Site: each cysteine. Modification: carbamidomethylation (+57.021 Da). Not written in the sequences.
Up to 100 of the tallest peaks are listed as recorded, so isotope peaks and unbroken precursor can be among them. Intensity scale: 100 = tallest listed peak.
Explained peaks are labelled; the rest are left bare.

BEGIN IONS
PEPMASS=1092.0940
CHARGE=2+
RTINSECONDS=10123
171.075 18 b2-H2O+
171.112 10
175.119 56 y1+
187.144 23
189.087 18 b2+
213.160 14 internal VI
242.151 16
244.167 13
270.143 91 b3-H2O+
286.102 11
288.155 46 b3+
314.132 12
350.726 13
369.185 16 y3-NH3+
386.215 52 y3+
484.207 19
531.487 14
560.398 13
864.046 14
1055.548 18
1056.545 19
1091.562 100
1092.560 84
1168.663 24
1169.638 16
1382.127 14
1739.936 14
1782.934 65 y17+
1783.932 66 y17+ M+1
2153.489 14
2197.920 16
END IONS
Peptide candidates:
1) TSVIPTDSTILNAASQVVPNR (confidence 90%)
PTMs: none; Formula: C93H159N27O33; Calculated monoisotopic mass: 2182.1594 Da; Intensity explained: 48%; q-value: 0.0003; Protein match: Radial spoke head protein 9 homolog (RSP9, Q27YU5); Termini: one end was not made by the enzyme; Residues the ladder does not order: T1-S2, P5-V18, P19-N20

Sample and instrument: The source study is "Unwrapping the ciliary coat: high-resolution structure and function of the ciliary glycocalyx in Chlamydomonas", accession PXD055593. The sample is from Chlamydomonas reinhardtii. Sample details: strain: M32; genotype: wild type; material: isolated cilia. The protein sample was treated with trypsin for digestion. Data were collected with HCD fragmentation on Q Exactive HF.